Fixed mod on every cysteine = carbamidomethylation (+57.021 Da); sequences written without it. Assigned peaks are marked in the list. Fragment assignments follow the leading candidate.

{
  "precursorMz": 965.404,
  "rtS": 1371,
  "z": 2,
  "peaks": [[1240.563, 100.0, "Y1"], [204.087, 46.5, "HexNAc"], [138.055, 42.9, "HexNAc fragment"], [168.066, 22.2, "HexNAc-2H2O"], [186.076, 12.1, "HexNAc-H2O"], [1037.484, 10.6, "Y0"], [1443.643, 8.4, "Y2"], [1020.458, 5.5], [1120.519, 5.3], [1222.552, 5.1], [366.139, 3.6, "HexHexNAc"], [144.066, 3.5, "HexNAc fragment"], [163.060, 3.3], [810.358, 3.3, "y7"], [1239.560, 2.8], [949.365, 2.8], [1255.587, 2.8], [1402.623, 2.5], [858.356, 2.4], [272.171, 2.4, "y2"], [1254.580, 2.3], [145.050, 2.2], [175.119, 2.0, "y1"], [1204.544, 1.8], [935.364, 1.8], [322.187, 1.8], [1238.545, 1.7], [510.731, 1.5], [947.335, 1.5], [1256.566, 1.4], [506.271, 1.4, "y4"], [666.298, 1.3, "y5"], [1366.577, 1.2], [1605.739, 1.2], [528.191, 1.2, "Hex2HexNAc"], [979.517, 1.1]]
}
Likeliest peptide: IN[Glycan:HexNAc2Hex3]GSCSFPR [0.90]
Modifications: an N-glycan of composition HexNAc2Hex3 on N2; Formula: C77H124N16O39S; Share of listed intensity explained: 83%; Residues whose order the peaks leave open: I1-N2, G3-S4, S6-F7

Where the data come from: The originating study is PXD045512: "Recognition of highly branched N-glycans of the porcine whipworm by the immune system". Sample: Trichuris suis. The peptides come from proteins digested with trypsin. For these measurements the instrument was Q Exactive.